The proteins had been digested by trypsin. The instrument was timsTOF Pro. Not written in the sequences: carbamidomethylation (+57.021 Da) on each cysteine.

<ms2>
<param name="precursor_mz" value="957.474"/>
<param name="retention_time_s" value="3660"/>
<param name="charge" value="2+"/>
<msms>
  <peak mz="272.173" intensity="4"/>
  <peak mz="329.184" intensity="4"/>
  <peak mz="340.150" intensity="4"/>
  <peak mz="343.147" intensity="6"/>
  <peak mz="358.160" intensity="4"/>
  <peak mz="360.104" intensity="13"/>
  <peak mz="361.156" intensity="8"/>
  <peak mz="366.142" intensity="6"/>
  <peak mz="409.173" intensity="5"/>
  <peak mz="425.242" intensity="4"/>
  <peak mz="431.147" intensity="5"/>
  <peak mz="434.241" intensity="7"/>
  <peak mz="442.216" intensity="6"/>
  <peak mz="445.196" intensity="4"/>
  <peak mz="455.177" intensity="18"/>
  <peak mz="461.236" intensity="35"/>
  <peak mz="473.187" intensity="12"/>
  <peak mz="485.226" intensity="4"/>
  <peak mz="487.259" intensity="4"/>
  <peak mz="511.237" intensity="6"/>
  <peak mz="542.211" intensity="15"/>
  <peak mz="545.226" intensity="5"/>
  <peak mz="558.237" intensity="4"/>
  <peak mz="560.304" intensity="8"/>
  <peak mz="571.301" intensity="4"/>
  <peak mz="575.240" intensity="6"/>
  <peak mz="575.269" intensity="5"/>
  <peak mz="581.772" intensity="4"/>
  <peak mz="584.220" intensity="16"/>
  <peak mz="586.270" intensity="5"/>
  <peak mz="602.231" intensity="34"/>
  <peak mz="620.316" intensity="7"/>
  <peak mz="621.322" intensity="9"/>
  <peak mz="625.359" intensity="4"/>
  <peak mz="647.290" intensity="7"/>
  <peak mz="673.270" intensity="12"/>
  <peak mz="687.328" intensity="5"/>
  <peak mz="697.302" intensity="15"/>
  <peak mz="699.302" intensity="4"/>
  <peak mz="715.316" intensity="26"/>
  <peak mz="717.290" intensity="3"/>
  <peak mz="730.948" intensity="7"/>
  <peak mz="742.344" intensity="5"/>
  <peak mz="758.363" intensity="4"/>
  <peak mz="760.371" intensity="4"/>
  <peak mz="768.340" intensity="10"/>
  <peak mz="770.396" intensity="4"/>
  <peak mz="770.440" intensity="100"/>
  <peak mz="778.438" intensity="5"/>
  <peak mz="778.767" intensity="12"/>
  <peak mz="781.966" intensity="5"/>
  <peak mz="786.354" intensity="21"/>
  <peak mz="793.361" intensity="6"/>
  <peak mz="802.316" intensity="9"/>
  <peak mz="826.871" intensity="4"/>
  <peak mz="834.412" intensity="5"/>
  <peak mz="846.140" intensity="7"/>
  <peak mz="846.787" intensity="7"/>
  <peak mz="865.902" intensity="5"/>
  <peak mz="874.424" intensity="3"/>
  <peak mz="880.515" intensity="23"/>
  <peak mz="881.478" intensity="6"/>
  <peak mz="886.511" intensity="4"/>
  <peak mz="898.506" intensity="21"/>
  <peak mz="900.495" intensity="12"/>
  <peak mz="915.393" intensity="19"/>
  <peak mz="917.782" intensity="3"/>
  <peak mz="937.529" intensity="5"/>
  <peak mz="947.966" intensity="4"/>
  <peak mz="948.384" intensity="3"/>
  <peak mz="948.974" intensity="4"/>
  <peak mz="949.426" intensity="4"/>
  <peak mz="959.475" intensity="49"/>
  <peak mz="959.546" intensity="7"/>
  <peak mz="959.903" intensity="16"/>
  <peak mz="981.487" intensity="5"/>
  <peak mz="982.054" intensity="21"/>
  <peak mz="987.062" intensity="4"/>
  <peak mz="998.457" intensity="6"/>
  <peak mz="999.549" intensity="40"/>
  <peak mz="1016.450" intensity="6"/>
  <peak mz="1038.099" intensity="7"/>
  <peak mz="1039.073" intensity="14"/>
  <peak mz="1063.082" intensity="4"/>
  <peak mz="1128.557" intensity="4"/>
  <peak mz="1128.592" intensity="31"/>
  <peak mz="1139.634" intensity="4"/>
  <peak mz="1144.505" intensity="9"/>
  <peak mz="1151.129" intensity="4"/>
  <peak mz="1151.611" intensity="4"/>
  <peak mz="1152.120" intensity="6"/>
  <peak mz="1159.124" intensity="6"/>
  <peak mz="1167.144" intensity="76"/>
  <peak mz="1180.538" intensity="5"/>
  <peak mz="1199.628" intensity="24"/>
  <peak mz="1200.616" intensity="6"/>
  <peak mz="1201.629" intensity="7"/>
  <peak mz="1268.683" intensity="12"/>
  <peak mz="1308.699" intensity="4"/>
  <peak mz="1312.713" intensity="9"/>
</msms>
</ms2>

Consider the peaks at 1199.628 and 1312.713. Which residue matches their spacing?
Observed 113.085, residue mass 113.084, matched to leucine or isoleucine (L/I).

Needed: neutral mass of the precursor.
Result 1912.933 Da; calc: (m/z − 1.00728) × 2.

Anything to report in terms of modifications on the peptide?
No, none to report.

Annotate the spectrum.
* 461.236 = y4
* 560.304 = y5
* 770.440 = y7
* 898.506 = y8
* 999.549 = y9
* 1128.592 = y10
* 1199.628 = y11
* 1312.713 = y12
* 358.160 = b3
* 473.187 = b4
* 602.231 = b5
* 715.316 = b6
* 786.354 = b7
* 915.393 = b8
* 1016.450 = b9
* 1144.505 = b10
* 329.184 = y3-17
* 881.478 = y8-17
* 340.150 = b3-18
* 455.177 = b4-18
* 584.220 = b5-18
* 697.302 = b6-18
* 768.340 = b7-18
* 445.196 = a4
* 360.104 = DDE internal
* 425.242 = PLVD internal

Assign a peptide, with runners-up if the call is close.
EIDDELAETQPLVDQAK (0.99)

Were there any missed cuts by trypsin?
None were missed.

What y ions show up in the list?
y4, y5, y7, y8, y9, y10, y11 and y12.

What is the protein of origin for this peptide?
Cytoplasmic dynein 2 heavy chain 1 (IZO911_LOCUS31345, A0A815A2L3, Adineta steineri), residues 2977 to 2993; it is shared, with other genes numbering 7.

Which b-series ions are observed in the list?
b3, b4, b5, b6, b7, b8, b9 and b10.